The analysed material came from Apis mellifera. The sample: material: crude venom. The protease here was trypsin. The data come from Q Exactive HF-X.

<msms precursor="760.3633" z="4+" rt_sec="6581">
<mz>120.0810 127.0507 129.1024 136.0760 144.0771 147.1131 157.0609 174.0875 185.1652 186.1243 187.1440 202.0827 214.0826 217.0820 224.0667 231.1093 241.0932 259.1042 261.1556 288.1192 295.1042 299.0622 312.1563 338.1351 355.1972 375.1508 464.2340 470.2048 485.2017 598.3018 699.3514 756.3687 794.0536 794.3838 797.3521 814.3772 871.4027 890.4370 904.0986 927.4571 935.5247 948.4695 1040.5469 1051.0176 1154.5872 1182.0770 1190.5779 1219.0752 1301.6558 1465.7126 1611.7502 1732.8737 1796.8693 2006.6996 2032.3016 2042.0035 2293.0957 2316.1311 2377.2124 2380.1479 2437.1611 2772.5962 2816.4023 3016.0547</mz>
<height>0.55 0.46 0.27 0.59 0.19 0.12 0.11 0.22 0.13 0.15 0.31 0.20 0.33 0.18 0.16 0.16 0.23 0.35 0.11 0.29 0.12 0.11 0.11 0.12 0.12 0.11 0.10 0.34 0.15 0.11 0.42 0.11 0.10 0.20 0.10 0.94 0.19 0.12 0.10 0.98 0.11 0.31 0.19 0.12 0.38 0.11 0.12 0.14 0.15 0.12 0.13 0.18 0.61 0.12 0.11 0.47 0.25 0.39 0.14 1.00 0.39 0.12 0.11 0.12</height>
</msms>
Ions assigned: y1 147.11; y3 470.20; y4 598.30; y5 699.35; y6 814.38; y7 927.46; y7++ 464.23; y8 1040.55; y9 1154.59; y10 1301.66; y12 1611.75; y14 1796.87; y15++ 948.47; y18 2293.10; y19 2380.15; y19++ 1190.58; y19+++ 794.05; b2 259.10; y1-H2O 129.10; y6-NH3 797.35; y14-CH4SO 1732.87; y14-NH3++ 890.44; y19-CH4SO 2316.13; b2-H2O 241.09; a1 144.08; a2 231.11; GK internal 186.12; DT internal 217.08; ADT internal 288.12; SSY internal 338.14; SADT internal 375.15; SSYF internal 485.20; immonium F 120.08; immonium Y 136.08; y19+++ iso1 794.38
Shortlist:
- (cam)-NSADTISSYFVGKM(ox)YFNLIDTKC(cam)YK (55%)
Precursor neutral mass: 3037.424 Da